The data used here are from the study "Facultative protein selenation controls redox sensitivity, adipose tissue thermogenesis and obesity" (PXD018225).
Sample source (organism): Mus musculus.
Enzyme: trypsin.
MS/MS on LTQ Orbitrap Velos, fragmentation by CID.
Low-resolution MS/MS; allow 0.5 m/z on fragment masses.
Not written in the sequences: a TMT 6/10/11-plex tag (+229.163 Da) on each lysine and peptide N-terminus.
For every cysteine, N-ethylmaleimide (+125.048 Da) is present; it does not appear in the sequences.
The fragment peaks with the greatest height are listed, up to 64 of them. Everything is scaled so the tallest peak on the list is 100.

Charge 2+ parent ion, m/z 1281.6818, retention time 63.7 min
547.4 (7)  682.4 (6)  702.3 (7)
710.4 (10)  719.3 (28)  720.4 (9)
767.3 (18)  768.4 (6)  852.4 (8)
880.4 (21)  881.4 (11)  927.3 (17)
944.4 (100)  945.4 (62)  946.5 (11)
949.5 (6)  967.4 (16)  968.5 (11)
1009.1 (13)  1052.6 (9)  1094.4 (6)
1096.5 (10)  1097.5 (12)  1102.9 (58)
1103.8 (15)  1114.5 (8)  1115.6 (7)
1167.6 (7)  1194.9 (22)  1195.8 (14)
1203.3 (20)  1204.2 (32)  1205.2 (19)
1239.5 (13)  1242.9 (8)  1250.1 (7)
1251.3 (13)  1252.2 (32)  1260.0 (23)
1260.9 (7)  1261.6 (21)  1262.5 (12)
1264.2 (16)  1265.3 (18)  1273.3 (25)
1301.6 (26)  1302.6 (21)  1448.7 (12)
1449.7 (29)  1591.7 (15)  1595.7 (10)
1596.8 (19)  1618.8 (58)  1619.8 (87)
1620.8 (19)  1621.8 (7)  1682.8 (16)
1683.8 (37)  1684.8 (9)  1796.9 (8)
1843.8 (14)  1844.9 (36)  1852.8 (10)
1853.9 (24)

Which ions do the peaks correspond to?
719.3 y(6)
944.4 y(8)
1301.6 y(9)
1448.7 y(10)
1595.7 y(11)
1682.8 y(12)
1852.8 y(14)
1102.9 y(17)^2+
710.4 b(4)
767.3 b(5)
880.4 b(6)
967.4 b(7)
1114.5 b(8)
1261.6 b(9)
1618.8 b(10)
1843.8 b(12)
702.3 y(6)-17
949.5 b(7)-18
1096.5 b(8)-18
1097.5 b(8)-17
682.4 a(4)
852.4 a(6)
927.3 y(8)-17 or y(14)^2+
720.4 y(6) 13C
768.4 b(5) 13C
881.4 b(6) 13C
945.4 y(8) 13C
968.5 b(7) 13C
1262.5 b(9) 13C
1302.6 y(9) 13C

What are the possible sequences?
ETSYGLSFFKPQPGNFER (confident)